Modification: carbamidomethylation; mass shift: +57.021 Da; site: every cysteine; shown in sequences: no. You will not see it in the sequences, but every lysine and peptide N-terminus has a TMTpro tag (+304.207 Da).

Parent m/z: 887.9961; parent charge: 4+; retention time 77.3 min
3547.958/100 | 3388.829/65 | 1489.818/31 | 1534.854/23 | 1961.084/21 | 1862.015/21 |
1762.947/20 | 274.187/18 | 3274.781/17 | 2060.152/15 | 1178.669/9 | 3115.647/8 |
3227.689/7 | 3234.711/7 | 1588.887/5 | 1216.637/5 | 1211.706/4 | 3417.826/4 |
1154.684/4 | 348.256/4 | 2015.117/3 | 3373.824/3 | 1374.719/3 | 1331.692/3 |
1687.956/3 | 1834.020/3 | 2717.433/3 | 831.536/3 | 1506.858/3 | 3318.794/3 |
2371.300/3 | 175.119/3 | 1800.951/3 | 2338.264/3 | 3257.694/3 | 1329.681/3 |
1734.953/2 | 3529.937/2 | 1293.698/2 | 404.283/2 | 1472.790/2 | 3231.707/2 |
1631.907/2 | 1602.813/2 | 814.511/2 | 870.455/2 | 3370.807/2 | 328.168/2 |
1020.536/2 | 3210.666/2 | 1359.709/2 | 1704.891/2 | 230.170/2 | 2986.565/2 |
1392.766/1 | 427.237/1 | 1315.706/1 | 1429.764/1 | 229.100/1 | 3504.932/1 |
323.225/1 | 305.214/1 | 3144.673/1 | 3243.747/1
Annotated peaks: 175.119 [y1 +R], 274.187 [y2 +V], 1178.669 [y7], 1293.698 [y8 +D], 1392.766 [y9 +V], 1489.818 [y10 +P], 1588.887 [y11 +V], 1687.956 [y12 +V], 2015.117 [y15 +PMV], 2338.264 [y18 +PPE], 1359.709 [y22²⁺], 404.283 [b1 +V], 831.536 [b5], 1154.684 [b8 +PPE], 1211.706 [b9 +G], 1534.854 [b12 +PPE], 1631.907 [b13 +P], 1762.947 [b14 +M], 1862.015 [b15 +V], 1961.084 [b16 +V], 2060.152 [b17 +V], 2371.300 [b20 +PVD], 1472.790 [y10-NH3], 814.511 [b5-NH3], 1506.858 [a12], 1734.953 [a14], 1834.020 [a15], 229.100 [internal PM], 328.168 [internal PMV], 427.237 [internal PMVV], 305.214 [intact tag]
Top hit: VGTLRPPEGPPEPMVVVPVDVEKEDVR (0.99)
Mods: only the fixed ones
Theoretical neutral mass: 3547.9569 Da
Mass error: -0.5 ppm
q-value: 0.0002
Species: Rattus norvegicus
Measured neutral mass: 3547.955 Da

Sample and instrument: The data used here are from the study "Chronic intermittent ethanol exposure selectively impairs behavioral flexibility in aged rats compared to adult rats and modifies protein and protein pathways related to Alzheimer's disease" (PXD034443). The sample derives from Rattus norvegicus. Conditions of this sample: material: hippocampus; time: aged (70 weeks old at start); tmt mix: ethanol gavage and water gavage rats; fraction: 24. Digestion protease: trypsin. MS/MS acquired on Q Exactive HF.